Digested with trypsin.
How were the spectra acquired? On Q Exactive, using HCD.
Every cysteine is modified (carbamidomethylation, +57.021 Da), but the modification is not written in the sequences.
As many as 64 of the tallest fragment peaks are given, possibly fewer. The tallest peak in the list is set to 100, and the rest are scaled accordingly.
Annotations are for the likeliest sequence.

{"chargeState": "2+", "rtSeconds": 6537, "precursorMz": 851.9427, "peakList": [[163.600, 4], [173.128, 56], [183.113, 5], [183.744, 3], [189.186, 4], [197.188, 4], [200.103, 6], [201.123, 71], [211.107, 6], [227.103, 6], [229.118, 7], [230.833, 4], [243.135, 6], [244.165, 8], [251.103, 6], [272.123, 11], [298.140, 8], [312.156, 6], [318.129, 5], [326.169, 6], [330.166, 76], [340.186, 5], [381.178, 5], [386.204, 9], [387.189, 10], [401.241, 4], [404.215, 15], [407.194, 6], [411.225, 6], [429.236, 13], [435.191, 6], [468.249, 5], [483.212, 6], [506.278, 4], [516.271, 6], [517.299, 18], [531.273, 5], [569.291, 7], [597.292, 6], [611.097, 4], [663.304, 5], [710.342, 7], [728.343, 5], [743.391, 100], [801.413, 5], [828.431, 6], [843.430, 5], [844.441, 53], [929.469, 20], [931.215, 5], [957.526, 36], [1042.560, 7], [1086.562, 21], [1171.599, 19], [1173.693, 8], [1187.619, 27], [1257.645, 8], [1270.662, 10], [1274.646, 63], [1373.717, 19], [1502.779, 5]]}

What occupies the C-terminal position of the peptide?
Residue: lysine (K).

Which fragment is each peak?
y3 404.215
y4 517.299
y6 743.391
y7 844.441
y8 957.526
y9 1086.562
y10 1187.619
y11 1274.646
y12 1373.717
b2 201.123
b3 330.166
b4 429.236
b5 516.271
y3-H2O 386.204
y3-NH3 387.189
b2-H2O 183.113
b3-H2O 312.156
b4-H2O 411.225
b7-H2O 728.343
a2 173.128
a4 401.241
precursor-NH3++ 843.430
internal-EV-H2O 211.107
internal-PE 227.103
internal-EV 229.118
internal-LE 243.135
internal-STE 318.129
internal-PEI 340.186
internal-PEIQ 468.249
internal-PEIQE 597.292

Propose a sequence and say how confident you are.
1) SLEVSTELTPEIQEK	0.99

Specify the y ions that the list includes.
y3, y4, y6, y7, y8, y9, y10, y11 and y12.

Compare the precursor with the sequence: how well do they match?
By calculation the m/z is 851.9409, which means an error of +2.1 ppm.

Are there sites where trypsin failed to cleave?
Zero.